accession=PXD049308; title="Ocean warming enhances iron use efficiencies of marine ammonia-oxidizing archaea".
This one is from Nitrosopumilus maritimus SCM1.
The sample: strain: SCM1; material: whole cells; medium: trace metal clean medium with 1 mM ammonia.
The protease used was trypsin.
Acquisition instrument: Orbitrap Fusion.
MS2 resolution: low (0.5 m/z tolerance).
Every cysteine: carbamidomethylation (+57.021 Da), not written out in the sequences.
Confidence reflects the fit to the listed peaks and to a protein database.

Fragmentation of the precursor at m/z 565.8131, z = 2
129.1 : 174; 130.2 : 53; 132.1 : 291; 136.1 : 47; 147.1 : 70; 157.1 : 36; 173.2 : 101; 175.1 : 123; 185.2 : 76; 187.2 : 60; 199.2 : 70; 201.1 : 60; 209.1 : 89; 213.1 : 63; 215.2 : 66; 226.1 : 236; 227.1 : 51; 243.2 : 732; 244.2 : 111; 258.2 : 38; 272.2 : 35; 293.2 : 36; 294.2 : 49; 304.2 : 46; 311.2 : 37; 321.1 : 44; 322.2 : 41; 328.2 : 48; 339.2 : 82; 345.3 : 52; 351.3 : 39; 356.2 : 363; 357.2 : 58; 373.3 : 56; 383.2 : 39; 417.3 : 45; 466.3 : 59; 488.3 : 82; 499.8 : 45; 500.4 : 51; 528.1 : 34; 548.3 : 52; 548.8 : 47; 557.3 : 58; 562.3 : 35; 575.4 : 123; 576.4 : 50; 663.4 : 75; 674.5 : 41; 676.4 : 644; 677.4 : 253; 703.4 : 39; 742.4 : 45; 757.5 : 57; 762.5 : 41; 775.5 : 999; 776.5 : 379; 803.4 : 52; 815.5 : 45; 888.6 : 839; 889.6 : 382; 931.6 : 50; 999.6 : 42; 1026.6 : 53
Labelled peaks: 175.1 y1 | 304.2 y2 | 417.3 y3 | 488.3 y4 | 575.4 y5 | 676.4 y6 | 775.5 y7 | 888.6 y8 | 243.2 b2 | 356.2 b3 | 157.1 y1-18 | 757.5 y7-18 | 999.6 y9-17 | 226.1 b2-17 | 339.2 b3-17 | 215.2 a2 | 328.2 a3 | 357.2 b3 isotope | 576.4 y5 isotope | 677.4 y6 isotope | 776.5 y7 isotope | 889.6 y8 isotope
Possible peptides:
#1 NQIVTSALER | 99%
Elemental formula: C47H83N15O17 | Mass error: +2.2 ppm | Intensity explained: 69% | Source protein: UPF0284 protein Nmar_0322 (Nmar_0322, A9A434) | Residues: 197-206 | Neutral mass: 1129.612 Da | Order not shown by the fragments: N1-Q2